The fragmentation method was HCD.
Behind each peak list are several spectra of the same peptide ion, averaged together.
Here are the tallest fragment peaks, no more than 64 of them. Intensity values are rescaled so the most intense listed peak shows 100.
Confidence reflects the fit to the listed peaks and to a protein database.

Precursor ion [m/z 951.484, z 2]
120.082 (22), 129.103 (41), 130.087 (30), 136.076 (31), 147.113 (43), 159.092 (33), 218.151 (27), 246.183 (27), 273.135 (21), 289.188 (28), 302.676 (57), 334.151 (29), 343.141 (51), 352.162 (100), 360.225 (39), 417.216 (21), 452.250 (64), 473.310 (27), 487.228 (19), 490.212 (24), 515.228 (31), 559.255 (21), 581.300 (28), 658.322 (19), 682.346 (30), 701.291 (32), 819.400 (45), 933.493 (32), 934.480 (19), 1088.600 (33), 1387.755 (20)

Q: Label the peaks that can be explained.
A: 129.103 is y1-H2O; 130.087 is y1-NH3; 136.076 is Y immonium; 147.113 is y1; 218.151 is y2; 289.188 is y3; 334.151 is b3-H2O; 352.162 is b3; 360.225 is y4; 473.310 is y5; 487.228 is a4; 515.228 is b4; 701.291 is b6; 1088.600 is y11; 1387.755 is y14

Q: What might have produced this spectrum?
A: VDHYADLSNVESVIAAAK
Est. probability: 0.99
Other possibilities: nothing close

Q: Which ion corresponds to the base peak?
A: You are looking at b3 at m/z 352.162, which corresponds to the first 3 residues (VDH), charge 1+.

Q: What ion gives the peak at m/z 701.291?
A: The signal at m/z 701.291 is annotated b6: the first 6 residues (VDHYAD), charge 1+.